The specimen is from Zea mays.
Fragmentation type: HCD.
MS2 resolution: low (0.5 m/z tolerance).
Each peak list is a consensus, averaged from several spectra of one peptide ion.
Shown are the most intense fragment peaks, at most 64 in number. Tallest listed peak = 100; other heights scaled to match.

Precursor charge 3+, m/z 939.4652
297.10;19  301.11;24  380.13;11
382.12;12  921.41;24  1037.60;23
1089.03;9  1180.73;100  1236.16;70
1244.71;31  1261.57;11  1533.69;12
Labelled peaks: 301.11 [a4], 1037.60 [y19^2], 1180.73 [y22^2], 1244.71 [y23^2], 1261.57 [y11], 1533.69 [y14]
ID: SAAVQGQTQTPLTGSQQAYEHSSSKPK (0.60)